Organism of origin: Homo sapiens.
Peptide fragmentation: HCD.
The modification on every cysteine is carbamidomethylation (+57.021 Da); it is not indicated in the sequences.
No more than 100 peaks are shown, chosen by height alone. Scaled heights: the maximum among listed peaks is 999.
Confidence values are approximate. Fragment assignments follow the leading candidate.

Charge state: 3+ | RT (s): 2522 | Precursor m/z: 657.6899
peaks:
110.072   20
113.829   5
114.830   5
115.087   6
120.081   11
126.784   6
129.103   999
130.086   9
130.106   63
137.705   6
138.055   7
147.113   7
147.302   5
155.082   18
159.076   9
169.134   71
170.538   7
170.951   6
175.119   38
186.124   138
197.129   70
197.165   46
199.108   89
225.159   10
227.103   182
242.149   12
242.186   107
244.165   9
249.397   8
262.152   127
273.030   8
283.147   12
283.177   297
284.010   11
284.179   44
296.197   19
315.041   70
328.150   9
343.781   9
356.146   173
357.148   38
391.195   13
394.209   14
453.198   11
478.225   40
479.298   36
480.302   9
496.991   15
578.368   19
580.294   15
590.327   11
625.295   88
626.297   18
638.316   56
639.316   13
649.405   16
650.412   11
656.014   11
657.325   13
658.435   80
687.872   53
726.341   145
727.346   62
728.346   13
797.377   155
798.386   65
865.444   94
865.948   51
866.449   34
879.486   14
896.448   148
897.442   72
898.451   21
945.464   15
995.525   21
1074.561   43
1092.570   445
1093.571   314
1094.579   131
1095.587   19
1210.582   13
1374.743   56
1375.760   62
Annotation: 175.119 y1, 262.152 y2, 391.195 y3, 478.225 y4, 625.295 y5, 726.341 y6, 797.377 y7, 896.448 y8, 995.525 y9, 1092.570 y10, 1374.743 y13, 687.872 y13++, 865.444 y16++, 242.186 b2, 879.486 b8, 1074.561 y10-H2O, 225.159 b2-NH3, 580.294 b5-NH3, 283.177 internal PGK, 296.197 internal PVV, 356.146 internal PEE, 453.198 internal PEEP, 479.298 internal PGKPV, 578.368 internal PGKPVV, 638.316 internal PEEPGK, 120.081 imm(F), 284.179 internal PGK 13C, 357.148 internal PEE 13C, 480.302 internal PGKPV 13C, 626.297 y5 13C, 639.316 internal PEEPGK 13C, 727.346 y6 13C, 728.346 y6 13C2, 798.386 y7 13C, 865.948 y16++ 13C, 866.449 y16++ 13C2, 1093.571 y10 13C, 1094.579 y10 13C2, 1095.587 y10 13C3
Peptide call: LKPEEPGKPVVATFSESR
Estimated confidence: 98%
Modifications: none
Calculated mass: 1970.0473 Da
Precursor mass error: +0.3 ppm
Bond coverage: 12 of 17
From protein: SIGLEC family-like protein 1 (SIGLECL1, Q8N7X8)
Protein's organism: Homo sapiens